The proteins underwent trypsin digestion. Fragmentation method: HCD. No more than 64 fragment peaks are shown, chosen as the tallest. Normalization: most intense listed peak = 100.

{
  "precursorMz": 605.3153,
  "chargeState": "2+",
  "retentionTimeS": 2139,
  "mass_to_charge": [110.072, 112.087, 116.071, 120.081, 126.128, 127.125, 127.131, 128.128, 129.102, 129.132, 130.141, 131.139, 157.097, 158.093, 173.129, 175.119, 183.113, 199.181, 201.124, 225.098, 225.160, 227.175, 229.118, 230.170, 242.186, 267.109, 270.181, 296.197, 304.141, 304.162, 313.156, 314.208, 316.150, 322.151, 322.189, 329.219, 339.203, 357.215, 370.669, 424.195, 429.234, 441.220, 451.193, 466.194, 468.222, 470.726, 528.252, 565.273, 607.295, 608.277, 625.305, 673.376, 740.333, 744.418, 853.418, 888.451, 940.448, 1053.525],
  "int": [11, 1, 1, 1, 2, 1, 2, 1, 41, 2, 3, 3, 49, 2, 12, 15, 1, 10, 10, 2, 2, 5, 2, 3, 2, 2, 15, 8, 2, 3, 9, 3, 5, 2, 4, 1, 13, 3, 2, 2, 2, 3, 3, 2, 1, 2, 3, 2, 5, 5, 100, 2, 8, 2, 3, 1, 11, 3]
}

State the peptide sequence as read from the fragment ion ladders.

The precursor ion at m/z 605.3153 carries charge 2+, so its neutral mass is 1208.616 Da.

Here is the y series, read from the C-terminus and starting from water plus a proton (19.018):
y1 175.119: +156.101 = R
y2 304.162: +129.043 = E
y3 441.220: +137.058 = H
y4 528.252: +87.032 = S
y5 625.305: +97.053 = P
y6 740.333: +115.028 = D
y7 853.418: +113.085 = L/I
y8 940.448: +87.030 = S
y9 1053.525: +113.077 = L/I
MH+ minus the last y ion: 156.10 = tentatively R, or G + V, order unknown

b series read N-terminus first; origin at a proton (1.007):
b 157.097: +156.090 = tentatively R, or G + V, order unknown
b 270.181: +113.084 = L/I
b 357.215: +87.034 = S

The steps fix [156.090]LSLDPSHER, where a mass stands for residues that they leave open. Read L as L or I.

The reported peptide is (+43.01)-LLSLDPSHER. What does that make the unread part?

(+43.01)-L accounts for the 156.090 gap (calc. 156.090).
Total: 1208.615 Da calculated, 1208.616 Da from the precursor.

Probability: 99%
Assigned peaks:
imm. H 110.07
imm. R-NH3 112.09
a1 129.10
b1 157.10
y1-NH3 158.09
int(LS-CO) 173.13
y1 175.12
int(LS-H2O) 183.11
int(LS) 201.12
int(SH) 225.10
int(LD) 229.12
a2 242.19
int(HE) 267.11
b2 270.18
int(LSL-H2O) 296.20
int(PSH-H2O) 304.14
y2 304.16
y5(2+) 313.16
int(LSL) 314.21
int(SLD) 316.15
int(PSH) 322.15
a3 329.22
b3-H2O 339.20
b3 357.22
y6(2+) 370.67
y3-NH3 424.20
int(LSLD) 429.23
y3 441.22
int(PSHE) 451.19
y8(2+) 470.73
y4 528.25
y5-H2O 607.30
y5-NH3 608.28
y5 625.31
y6 740.33
y7 853.42
b8-H2O 888.45
y8 940.45
y9 1053.53